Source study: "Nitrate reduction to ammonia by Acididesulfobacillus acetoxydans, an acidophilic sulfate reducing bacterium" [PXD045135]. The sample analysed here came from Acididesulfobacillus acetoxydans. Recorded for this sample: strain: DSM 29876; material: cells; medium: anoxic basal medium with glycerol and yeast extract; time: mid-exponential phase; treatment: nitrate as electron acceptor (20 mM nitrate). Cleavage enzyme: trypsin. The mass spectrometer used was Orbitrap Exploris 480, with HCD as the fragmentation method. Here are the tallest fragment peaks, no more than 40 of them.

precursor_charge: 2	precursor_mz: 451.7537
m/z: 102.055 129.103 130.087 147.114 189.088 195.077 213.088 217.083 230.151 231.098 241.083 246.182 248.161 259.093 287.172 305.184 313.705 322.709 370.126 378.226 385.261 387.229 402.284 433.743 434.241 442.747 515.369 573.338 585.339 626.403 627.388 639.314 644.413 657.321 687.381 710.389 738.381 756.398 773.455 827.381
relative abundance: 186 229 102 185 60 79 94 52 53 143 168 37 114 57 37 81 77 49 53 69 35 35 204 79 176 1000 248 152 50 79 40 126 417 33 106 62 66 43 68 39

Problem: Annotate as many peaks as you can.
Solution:
147.114  y1 +K
246.182  y2 +V
402.284  y3 +R
515.369  y4 +I
644.413  y5 +E
322.709  y5++
773.455  y6 +E
387.229  y6++
259.093  b2 +EE
657.321  b5 +EIR
756.398  b6 +V
129.103  y1-H2O
130.087  y1-NH3
385.261  y3-NH3
626.403  y5-H2O
627.388  y5-NH3
313.705  y5-H2O++
378.226  y6-H2O++
241.083  b2-H2O
370.126  b3-H2O
639.314  b5-H2O
738.381  b6-H2O
102.055  a1
231.098  a2
442.747  p-H2O++

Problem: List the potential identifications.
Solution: EEEIRVK
Reliability: 99%

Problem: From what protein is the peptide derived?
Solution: Asp23 family, cell envelope-related function (DEACI_2502, A0A8S0X617), residues 125 to 131.

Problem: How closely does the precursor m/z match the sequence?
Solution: Calculated m/z 451.7507 implies an error of +6.6 ppm.